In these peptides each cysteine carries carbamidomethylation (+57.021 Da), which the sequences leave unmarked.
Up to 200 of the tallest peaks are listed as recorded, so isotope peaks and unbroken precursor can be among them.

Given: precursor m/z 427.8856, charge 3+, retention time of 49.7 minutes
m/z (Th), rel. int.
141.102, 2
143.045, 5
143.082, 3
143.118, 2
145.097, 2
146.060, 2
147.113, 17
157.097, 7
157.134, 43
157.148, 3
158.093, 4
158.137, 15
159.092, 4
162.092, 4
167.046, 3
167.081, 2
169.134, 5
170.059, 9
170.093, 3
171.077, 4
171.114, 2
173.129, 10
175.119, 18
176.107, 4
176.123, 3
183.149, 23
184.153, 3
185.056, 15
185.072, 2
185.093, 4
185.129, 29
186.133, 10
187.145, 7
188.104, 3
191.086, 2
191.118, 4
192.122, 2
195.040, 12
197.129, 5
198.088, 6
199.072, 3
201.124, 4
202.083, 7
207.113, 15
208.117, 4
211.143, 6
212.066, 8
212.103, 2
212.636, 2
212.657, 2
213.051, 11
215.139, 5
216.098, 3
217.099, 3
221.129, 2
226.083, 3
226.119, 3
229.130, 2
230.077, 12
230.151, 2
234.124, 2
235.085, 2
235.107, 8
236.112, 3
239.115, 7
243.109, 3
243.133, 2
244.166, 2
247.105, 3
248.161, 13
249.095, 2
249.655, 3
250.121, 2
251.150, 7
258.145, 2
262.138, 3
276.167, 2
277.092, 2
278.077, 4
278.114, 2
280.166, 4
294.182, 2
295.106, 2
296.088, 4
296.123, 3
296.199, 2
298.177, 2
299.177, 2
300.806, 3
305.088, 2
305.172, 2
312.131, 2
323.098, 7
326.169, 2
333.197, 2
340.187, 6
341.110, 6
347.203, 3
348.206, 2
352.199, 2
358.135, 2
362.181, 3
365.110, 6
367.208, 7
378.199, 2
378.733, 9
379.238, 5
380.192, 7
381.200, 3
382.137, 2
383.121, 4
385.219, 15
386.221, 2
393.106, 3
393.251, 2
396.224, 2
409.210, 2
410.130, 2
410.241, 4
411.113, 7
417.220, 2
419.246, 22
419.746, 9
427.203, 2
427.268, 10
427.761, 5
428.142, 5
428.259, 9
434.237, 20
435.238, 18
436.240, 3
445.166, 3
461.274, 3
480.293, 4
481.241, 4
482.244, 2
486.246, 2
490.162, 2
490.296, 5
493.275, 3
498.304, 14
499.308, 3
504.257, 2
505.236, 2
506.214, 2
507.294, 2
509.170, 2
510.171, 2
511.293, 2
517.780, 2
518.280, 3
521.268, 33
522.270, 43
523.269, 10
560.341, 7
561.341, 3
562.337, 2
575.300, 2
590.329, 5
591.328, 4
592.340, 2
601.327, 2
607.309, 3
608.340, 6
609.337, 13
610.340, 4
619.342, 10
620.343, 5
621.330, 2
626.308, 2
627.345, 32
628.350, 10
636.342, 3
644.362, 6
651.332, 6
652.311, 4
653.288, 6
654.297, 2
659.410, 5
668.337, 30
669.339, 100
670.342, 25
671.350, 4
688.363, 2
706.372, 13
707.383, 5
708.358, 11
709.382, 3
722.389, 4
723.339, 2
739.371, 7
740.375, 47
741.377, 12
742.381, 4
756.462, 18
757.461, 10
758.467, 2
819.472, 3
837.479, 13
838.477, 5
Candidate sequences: {"DNQSPIELHTK": "99%"}
PTMs: none
Chemical formula: C54H88N16O20
Share of listed intensity explained: 22%
Protein match: Carbonic anhydrase 3 (Ca3, P14141)
Species: Rattus norvegicus
Cleavage: one end was not made by the enzyme
Residues the ladder does not order: D1-N2, P5-I6
Explained peaks:
147.113 y1
248.161 y2
385.219 y3
498.304 y4
249.655 y4++
627.345 y5
837.479 y7
419.246 y7++
230.077 b2
358.135 b3
445.166 b4
230.151 y2-H2O
367.208 y3-H2O
480.293 y4-H2O
609.337 y5-H2O
305.172 y5-H2O++
819.472 y7-H2O
410.241 y7-H2O++
517.780 y9-H2O++
518.280 y9-NH3++
575.300 y10-NH3++
212.066 b2-H2O
213.051 b2-NH3
341.110 b3-NH3
202.083 a2
280.166 internal SPI-H2O
298.177 internal SPI
340.187 internal PIE
352.199 internal LHT
362.181 internal ELH-H2O
380.192 internal ELH
481.241 internal ELHT
493.275 internal IELH
590.329 internal PIELH
386.221 y3 isotope
419.746 y7++ isotope
482.244 internal ELHT isotope
499.308 y4 isotope
610.340 y5-H2O isotope
628.350 y5 isotope
838.477 y7 isotope

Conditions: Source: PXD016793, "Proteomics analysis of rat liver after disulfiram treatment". The sample was obtained from Rattus norvegicus. The sample: strain: Sprague-Dawley; material: liver; treatment: none (standard diet alone); dose: 0 mg/kg body weight; medium: standard diet; time: 12 weeks. Protease: trypsin. Instrument: Q Exactive, HCD.